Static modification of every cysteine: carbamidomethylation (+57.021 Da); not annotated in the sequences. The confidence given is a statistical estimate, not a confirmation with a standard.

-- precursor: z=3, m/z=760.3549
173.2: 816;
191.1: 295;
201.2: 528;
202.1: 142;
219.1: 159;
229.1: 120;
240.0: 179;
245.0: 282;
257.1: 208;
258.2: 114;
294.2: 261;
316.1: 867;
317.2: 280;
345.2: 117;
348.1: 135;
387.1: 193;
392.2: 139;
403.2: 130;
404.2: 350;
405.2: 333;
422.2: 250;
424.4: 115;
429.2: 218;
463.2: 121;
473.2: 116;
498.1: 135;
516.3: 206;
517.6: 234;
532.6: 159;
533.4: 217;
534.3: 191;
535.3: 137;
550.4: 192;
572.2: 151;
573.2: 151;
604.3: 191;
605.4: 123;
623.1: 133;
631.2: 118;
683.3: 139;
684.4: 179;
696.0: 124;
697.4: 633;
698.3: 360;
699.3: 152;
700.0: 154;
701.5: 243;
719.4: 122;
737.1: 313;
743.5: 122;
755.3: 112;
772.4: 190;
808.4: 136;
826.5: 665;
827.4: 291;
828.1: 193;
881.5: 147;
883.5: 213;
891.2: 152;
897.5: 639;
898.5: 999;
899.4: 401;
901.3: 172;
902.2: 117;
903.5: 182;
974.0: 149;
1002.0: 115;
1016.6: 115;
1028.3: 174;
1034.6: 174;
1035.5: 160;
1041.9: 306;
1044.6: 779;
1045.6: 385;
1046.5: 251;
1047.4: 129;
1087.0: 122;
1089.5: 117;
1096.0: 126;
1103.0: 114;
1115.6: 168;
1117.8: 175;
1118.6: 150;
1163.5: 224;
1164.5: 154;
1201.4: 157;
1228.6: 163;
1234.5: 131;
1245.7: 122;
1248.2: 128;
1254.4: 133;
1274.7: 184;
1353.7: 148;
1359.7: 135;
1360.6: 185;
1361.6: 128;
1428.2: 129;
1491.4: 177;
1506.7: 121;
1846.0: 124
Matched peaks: 294.2 = y2, 422.2 = y3, 550.4 = y4, 697.4 = y5, 826.5 = y6, 897.5 = y7, 1044.6 = y8, 1115.6 = y9, 623.1 = y10^2+, 1359.7 = y11, 1506.7 = y12, 1096.0 = y19^2+, 201.2 = b2, 316.1 = b3, 429.2 = b4, 516.3 = b5, 701.5 = b7, 772.4 = b8, 1034.6 = b10, 1163.5 = b11, 1234.5 = b12, 404.2 = y3-H2O, 683.3 = b7-H2O, 173.2 = a2, 698.3 = y5 M+1, 827.4 = y6 M+1, 1045.6 = y8 M+1, 1164.5 = b11 M+1
First choice: SLDLSGQAFDEAFAEFQQFK as its M+1 isotope, 75% / something unlisted, 25%
Measured neutral mass: 2278.043 Da (M+1 peak)

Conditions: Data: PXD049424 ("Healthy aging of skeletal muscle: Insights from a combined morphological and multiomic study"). The origin of the sample is Homo sapiens. Recorded for this sample: material: skeletal muscle biopsy; clinical group: healthy (no neuromuscular disorder); extract: whole tissue protein lysate, tryptic digest. The enzyme used for digestion was trypsin. Which instrument and fragmentation? Orbitrap Fusion Lumos and HCD. Expect fragment mass errors of up to 0.5 m/z.